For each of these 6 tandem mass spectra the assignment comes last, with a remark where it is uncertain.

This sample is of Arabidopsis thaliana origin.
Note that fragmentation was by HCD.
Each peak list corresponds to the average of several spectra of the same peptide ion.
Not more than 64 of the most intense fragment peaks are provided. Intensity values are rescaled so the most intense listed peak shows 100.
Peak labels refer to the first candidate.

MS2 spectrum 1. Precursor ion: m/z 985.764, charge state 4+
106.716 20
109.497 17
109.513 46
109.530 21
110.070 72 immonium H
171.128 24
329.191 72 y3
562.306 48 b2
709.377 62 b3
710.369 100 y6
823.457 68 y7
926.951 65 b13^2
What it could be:
1. [iTRAQ8plex]-EQFPTISFADFHQLAGVVAVEVTGGPDIPFHPGR [60%]
2. none of these [40%]

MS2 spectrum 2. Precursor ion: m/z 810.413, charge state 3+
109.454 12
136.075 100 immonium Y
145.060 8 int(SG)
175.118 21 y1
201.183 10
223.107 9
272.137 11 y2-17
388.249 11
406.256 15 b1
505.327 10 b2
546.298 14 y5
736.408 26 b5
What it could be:
1. [iTRAQ8plex]-TVSSGISGASYYTGTFSAVNR [90%]

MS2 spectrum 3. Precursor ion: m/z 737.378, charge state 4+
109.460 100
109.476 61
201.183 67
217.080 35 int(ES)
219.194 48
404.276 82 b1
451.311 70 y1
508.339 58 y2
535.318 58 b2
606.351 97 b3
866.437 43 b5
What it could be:
1. [iTRAQ8plex]-VMAMESEADALTQIGTDELEGK[iTRAQ8plex] [90%]

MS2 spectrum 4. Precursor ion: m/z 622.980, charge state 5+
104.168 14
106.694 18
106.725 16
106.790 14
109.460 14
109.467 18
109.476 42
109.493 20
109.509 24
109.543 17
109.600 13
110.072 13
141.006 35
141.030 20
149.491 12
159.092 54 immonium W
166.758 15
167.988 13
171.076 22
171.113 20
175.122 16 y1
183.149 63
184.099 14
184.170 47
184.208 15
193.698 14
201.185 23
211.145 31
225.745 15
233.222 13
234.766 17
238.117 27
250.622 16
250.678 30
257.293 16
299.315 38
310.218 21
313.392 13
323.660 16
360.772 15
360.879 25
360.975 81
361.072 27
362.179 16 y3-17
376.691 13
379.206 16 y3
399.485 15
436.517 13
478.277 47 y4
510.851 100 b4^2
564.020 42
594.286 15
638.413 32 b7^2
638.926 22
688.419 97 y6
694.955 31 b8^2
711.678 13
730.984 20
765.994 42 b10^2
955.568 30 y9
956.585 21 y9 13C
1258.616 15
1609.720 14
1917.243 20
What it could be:
1. [iTRAQ8plex]-GLLK[iTRAQ8plex]PSAIAAVAPTWAGPLPIVFGR [90%]

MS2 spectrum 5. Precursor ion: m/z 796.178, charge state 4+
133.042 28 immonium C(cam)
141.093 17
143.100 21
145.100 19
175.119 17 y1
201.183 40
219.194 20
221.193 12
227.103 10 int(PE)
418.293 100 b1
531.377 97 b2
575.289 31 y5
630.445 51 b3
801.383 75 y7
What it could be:
1. [iTRAQ8plex]-IIVAC[Carbamidomethyl]SSAGTMK[iTRAQ8plex]PTQNLPEGQQSR [90%]

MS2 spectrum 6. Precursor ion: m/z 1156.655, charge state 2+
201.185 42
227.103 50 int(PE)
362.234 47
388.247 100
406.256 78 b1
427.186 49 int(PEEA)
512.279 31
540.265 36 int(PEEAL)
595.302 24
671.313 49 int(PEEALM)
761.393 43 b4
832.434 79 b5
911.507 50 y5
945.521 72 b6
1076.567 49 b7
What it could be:
1. [iTRAQ8plex]-TPEEALMILVPEAYK[iTRAQ8plex] [90%]